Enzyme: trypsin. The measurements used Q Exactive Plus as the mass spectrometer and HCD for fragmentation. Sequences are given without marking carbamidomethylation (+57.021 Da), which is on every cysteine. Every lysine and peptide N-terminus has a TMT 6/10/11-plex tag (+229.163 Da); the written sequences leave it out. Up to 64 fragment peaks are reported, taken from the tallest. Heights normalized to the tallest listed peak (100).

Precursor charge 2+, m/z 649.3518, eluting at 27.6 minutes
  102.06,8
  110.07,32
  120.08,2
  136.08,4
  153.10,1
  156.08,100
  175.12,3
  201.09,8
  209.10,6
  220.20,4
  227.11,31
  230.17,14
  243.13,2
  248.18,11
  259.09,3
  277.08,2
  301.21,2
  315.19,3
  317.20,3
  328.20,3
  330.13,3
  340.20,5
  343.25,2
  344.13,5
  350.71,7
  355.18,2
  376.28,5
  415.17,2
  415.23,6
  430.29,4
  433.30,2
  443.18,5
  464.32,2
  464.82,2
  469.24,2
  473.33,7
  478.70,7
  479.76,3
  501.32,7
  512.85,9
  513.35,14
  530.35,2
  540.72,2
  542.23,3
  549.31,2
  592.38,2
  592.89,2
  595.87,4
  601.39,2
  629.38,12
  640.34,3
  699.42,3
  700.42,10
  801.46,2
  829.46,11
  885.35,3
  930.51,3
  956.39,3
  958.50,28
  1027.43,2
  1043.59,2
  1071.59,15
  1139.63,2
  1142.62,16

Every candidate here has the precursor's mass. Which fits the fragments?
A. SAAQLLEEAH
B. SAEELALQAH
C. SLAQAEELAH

SLAQAEELAH, choice C.

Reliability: very high
Ions assigned: 156.08: y1; 110.07: imm. H; 227.11: y2; 958.50: b7; 1142.62: b9; 1071.59: b8; 230.17: whole tag; 629.38: b4; 829.46: b6; 700.42: b5; 201.09: int(AE); 102.06: imm. E; 501.32: b3; 473.33: a3; 209.10: y2-H2O; 340.20: y3; 430.29: b2; 317.20: b1; 330.13: int(AEE); 259.09: int(EE); 930.51: a7; 640.34: precursor-H2O++; 243.13: int(EL); 601.39: a4; 469.24: y4; 1043.59: a8; 801.46: a6